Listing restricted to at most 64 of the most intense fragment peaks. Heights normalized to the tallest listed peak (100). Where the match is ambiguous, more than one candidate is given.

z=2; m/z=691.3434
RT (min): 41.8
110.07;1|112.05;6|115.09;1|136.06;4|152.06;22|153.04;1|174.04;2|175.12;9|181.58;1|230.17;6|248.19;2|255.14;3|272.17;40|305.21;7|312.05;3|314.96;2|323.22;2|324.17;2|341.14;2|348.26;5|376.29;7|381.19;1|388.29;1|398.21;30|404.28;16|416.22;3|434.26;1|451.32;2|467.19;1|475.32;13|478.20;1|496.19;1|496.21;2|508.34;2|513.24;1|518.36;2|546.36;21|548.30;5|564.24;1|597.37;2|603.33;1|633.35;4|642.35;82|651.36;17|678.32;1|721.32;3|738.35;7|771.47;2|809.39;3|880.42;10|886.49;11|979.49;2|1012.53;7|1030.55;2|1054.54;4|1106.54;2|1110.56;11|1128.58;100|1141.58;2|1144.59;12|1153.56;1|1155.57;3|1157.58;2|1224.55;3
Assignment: (tmtpro)-VAAPQDGS(ph)PR [0.99]
Mods: a TMTpro tag on the N-terminus and phosphorylation on S8
Formula: C49[13C]7H94N15[15N]2O21P
Theoretical neutral mass: 1380.6723 Da
Explained intensity: 52%
Bond coverage: 7 of 9
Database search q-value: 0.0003
Protein's organism: Mus musculus
Neutral mass: 1380.672 Da
Stretches of unproven order: P4-Q5, G7-S8
Fragment annotation:
175.12,y1
272.17,y2
496.19,y4
404.28,b1
475.32,b2
546.36,b3
771.47,b5
886.49,b6
255.14,y2-17
398.21,y4-98
513.24,y5-98
738.35,y7-98
809.39,y8-98
880.42,y9-98
1012.53,b8-98
376.29,a1
518.36,a3
642.35,precursor-98(2+)
341.14,PQD internal
305.21,cleaved tag

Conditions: Organism of origin: Mus musculus. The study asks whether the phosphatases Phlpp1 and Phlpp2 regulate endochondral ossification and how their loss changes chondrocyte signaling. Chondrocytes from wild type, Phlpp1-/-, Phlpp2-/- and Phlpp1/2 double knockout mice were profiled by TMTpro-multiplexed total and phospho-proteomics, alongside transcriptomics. Sample details: material: chondrocytes; extract: phosphopeptide enriched (Fe-NTA); fraction: 02. Proteolysis was carried out with trypsin. Mass spectrometer: Orbitrap Fusion Lumos.